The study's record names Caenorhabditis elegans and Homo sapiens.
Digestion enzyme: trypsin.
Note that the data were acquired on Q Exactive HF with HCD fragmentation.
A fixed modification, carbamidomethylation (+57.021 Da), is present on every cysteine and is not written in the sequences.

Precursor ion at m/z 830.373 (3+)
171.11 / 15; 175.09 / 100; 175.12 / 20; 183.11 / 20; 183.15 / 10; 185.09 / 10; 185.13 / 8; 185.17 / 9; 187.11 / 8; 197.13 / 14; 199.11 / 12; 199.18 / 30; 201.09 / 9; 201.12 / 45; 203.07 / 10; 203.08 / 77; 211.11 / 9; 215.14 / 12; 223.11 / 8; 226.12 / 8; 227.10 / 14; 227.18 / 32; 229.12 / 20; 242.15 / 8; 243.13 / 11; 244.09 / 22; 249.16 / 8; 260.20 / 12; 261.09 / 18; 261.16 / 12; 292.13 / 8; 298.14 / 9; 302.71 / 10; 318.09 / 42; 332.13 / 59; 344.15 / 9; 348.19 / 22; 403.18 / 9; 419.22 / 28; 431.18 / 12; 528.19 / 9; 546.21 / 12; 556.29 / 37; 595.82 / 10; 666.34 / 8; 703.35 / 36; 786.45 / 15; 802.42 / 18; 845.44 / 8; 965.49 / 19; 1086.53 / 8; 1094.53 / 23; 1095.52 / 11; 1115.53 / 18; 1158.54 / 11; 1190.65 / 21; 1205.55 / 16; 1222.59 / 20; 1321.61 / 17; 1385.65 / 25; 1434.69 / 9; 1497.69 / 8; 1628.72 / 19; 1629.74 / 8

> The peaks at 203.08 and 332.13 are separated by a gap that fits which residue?
Peak-to-peak difference 129.05; matches glutamate (E), residue mass 129.04.

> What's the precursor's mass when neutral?
Subtract 1.00728 from the m/z and multiply the result by 3: 2488.097 Da.

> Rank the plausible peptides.
AMEVSDDIDQYQEYVFHASNK
ID confidence: firm

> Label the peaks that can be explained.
{"y2": 261.16, "y3": 348.19, "y4": 419.22, "y5": 556.29, "y6": 703.35, "y7": 802.42, "y8": 965.49, "y9": 1094.53, "y10": 1222.59, "y11": 1385.65, "y13": 1628.72, "b2": 203.08, "b3": 332.13, "y10-NH3": 1205.55, "a2": 175.09, "internal VS": 187.11, "internal EV-CO": 201.12, "internal SD": 203.07, "internal EV-H2O": 211.11, "internal EV": 229.12, "internal DQ": 244.09, "internal ME": 261.09, "internal QY": 292.13, "internal SDD": 318.09, "internal DDI": 344.15, "internal EVSD": 431.18}

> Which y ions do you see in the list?
y2, y3, y4, y5, y6, y7, y8, y9, y10, y11 and y13.

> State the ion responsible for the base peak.
m/z 175.09, ion a2, the first 2 residues (AM), charge 1+, minus CO.